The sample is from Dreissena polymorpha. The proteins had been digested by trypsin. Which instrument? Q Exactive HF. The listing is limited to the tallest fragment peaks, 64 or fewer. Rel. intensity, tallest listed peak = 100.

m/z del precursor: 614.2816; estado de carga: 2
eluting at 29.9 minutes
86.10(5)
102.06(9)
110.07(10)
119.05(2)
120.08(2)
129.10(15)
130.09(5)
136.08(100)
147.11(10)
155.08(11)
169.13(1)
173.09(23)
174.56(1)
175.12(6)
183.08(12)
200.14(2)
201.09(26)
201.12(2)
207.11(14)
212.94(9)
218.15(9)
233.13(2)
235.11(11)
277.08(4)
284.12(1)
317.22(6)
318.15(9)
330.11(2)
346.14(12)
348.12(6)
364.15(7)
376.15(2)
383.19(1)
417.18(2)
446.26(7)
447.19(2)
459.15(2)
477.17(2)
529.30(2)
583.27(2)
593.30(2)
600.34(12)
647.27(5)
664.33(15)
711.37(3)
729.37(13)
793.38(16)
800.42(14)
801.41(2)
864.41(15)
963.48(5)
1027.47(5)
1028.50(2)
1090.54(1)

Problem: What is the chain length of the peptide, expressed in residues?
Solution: 11 residues in total.

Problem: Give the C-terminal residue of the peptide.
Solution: Lysine (K).

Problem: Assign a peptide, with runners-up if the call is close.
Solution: EAYAEAM[Oxidation]EVAK
Probability: 99%
Alternatives: none

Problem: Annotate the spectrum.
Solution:
136.08  imm Y
201.09  b2
173.09  a2
793.38  y7
129.10  y1-H2O
664.33  y6
864.41  y8
207.11  int AY-CO
800.42  y8-CH4SO
729.37  y7-CH4SO
183.08  b2-H2O
346.14  b3-H2O
235.11  int AY
147.11  y1
218.15  y2
102.06  a1
446.26  y4
364.15  b3
348.12  int EAM[Oxidation]
317.22  y3
130.09  y1-NH3
963.48  y9-CH4SO
1027.47  y9
277.08  int M[Oxidation]E
593.30  y5
417.18  b4-H2O
330.11  int EAM[Oxidation]-H2O
201.12  y2-NH3
447.19  int AM[Oxidation]EV
477.17  int EAM[Oxidation]E
376.15  int M[Oxidation]EV
200.14  y2-H2O

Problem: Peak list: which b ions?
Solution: b2 and b3.

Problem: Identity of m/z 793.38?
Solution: Peak at m/z 793.38, assigned y7: the last 7 residues (EAMEVAK), charge 1+.

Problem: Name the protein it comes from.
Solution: 14-3-3 domain-containing protein (DPMN_187485, A0A9D4I938), residues 157 to 167.